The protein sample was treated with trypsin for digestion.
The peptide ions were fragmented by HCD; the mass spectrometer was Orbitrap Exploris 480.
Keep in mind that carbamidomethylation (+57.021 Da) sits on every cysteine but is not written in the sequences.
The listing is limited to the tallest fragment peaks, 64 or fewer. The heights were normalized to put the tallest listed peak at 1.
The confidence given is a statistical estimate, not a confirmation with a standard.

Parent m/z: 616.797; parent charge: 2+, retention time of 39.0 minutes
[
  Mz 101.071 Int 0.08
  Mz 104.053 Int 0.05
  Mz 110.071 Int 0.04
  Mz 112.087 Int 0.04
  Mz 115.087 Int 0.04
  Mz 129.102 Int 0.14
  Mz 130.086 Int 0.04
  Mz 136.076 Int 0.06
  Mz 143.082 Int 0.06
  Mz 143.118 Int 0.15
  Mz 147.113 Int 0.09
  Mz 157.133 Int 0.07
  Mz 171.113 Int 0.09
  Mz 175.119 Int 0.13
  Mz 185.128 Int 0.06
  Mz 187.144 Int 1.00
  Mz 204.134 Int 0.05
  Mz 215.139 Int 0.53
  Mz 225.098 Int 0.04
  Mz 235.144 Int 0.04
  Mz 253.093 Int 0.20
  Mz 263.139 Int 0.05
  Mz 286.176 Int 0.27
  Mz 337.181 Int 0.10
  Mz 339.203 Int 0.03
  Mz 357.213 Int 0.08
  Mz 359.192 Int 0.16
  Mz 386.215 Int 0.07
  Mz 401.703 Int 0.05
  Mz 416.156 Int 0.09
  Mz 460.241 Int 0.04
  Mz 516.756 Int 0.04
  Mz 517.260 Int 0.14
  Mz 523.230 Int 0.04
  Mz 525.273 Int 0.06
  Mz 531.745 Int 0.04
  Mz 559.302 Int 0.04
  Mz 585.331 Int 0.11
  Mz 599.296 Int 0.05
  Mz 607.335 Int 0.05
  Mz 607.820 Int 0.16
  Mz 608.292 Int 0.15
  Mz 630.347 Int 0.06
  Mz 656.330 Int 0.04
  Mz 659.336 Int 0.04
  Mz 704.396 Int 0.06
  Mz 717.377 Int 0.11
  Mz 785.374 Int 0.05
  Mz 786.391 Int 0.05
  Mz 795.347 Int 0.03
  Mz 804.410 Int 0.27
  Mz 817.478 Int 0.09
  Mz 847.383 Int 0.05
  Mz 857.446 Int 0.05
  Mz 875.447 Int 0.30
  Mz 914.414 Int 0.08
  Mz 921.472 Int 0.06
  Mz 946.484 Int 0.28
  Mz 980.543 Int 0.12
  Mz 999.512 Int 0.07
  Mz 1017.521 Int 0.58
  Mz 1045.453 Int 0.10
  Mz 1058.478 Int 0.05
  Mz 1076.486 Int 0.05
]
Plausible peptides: {"AVMEEMRPNR": "very strong, 99%"}
Modifications: none
Chemical formula: C49H85N17O16S2
Theoretical neutral mass: 1231.5802 Da
Cleavages seen: 5 of 9
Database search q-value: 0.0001
Neutral mass: 1231.579 Da
Ion assignments: 143.12 -> a2; 175.12 -> y1; 1045.45 -> y8-NH3; 337.18 -> y5^2+; 171.11 -> b2; 914.41 -> y7-NH3; 386.22 -> y3; 104.05 -> M immonium; 785.37 -> y6-NH3; 1058.48 -> b9; 847.38 -> b7; 401.70 -> y6^2+; 531.75 -> y8^2+; 112.09 -> R-NH3 immonium; 523.23 -> y8-NH3^2+; 656.33 -> y5-NH3